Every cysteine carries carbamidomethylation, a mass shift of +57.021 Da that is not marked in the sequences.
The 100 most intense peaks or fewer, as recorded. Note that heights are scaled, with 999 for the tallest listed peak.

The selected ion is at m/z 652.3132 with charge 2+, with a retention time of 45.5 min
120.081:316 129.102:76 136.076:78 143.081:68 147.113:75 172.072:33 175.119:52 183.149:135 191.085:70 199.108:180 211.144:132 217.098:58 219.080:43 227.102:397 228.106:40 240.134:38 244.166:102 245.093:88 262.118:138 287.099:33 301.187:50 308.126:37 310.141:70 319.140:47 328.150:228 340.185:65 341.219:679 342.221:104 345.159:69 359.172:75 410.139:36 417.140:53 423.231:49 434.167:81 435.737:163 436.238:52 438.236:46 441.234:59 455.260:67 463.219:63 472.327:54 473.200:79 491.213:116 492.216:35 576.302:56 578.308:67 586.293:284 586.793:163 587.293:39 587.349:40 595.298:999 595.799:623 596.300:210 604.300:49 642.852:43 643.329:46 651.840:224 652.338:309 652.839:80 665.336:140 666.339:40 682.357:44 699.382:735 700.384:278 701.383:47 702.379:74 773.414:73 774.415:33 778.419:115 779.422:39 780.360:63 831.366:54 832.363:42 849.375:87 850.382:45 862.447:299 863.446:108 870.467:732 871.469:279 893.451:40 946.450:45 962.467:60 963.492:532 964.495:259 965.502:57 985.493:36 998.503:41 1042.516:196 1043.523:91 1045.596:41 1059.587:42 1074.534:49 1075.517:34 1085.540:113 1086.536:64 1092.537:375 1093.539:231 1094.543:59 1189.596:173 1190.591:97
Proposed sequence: FNGDPADDLALR
Reliability: firm
Formula: C56H86N16O20 | Calculated monoisotopic mass: 1302.6204 Da | Bonds covered: 8 of 11 | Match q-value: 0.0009 | From protein: IgGFc-binding protein (FCGBP, Q9Y6R7) | Residues: 1006-1017 | Taxon: Homo sapiens | Order taken from the database: F1-N2, L9-L11
Annotated peaks: 175.119 (y1+), 472.327 (y4+), 587.349 (y5+), 702.379 (y6+), 773.414 (y7+), 870.467 (y8+), 435.737 (y8++), 985.493 (y9+), 1042.516 (y10+), 262.118 (b2+), 319.140 (b3+), 434.167 (b4+), 245.093 (b2-NH3+), 417.140 (b4-NH3+), 287.099 (internal NGD), 120.081 (imm(F)), 436.238 (y8++ iso1), 774.415 (y7+ iso1), 871.469 (y8+ iso1), 1043.523 (y10+ iso1)

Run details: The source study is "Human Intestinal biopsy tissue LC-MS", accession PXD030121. Organism(s): Homo sapiens. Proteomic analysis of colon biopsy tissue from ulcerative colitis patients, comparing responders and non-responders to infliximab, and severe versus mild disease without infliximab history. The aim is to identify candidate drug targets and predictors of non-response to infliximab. Recorded for this sample: material: colon biopsy tissue; clinical group: severe ulcerative colitis; treatment: none (no infliximab history). The protein sample was treated with trypsin for digestion. Acquisition: HCD on Orbitrap Exploris 480.